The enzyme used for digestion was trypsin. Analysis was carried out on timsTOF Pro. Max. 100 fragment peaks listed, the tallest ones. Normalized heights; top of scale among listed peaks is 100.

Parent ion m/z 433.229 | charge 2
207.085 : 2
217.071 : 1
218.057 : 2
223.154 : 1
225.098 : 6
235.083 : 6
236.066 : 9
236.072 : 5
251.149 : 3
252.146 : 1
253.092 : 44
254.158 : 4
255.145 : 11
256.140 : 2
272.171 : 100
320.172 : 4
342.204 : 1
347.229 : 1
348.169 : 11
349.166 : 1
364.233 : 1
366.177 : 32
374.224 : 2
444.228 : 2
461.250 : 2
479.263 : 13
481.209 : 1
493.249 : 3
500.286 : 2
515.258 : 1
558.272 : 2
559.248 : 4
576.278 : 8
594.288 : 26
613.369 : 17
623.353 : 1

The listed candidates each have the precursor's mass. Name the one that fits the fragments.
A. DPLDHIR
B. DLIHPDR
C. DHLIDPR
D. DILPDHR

C - DHLIDPR. Count the b and y ions that match: 0 for A, 2 for B, 7 for C and 1 for D.

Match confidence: 99%
Peak assignments: y2 = 272.17, y4 = 500.29, y5 = 613.37, b2 = 253.09, b3 = 366.18, b4 = 479.26, b5 = 594.29, y2-NH3 = 255.15, b2-H2O = 235.08, b3-H2O = 348.17, b4-H2O = 461.25, b5-H2O = 576.28, a2 = 225.10, internal-HL-CO = 223.15, internal-HL = 251.15, internal-LID = 342.20, internal-HLI = 364.23